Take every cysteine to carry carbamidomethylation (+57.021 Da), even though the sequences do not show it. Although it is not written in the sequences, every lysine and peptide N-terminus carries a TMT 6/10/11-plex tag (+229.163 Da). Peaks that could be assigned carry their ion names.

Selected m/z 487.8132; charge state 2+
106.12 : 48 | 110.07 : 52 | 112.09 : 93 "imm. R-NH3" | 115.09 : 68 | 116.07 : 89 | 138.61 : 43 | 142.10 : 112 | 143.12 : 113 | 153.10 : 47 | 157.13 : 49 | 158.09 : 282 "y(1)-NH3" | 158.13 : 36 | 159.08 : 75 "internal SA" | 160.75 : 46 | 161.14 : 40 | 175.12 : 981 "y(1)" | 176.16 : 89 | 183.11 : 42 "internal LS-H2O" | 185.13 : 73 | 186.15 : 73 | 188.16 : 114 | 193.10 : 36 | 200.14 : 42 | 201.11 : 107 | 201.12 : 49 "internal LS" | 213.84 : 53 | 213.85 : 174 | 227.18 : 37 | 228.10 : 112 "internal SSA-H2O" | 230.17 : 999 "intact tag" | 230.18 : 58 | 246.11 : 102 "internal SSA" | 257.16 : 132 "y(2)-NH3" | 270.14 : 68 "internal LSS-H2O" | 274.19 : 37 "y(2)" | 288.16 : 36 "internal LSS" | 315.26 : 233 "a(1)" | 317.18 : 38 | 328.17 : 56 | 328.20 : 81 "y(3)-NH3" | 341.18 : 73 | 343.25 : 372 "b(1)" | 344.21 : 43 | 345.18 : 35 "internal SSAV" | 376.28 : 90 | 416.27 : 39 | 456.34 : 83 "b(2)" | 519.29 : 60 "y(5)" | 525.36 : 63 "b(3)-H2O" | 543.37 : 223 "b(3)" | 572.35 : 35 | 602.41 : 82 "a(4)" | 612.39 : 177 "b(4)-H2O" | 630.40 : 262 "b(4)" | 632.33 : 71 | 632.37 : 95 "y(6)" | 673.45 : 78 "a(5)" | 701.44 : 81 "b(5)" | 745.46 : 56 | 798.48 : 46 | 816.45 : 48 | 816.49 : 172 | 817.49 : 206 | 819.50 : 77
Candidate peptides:
1. LLSSAVR (95%)
Molecular formula: C40[13C]4H80N11[15N]O12
Calculated monoisotopic mass: 973.6123 Da
Mass error: -0.5 ppm
Matched intensity: 65%
Backbone bonds with an ion: 6 of 6
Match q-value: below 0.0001
Measured neutral mass: 973.612 Da

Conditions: This sample is of Drosophila melanogaster origin. Experimental condition: material: whole embryos; time: 3-5 h after egg laying (post-MZT); extract: iPOND streptavidin pull-down of EdU-labelled nascent chromatin; multiplexed conditions: EdU pulse and thymidine chase replicates. For digestion, trypsin was used. Peptide fragmentation: HCD.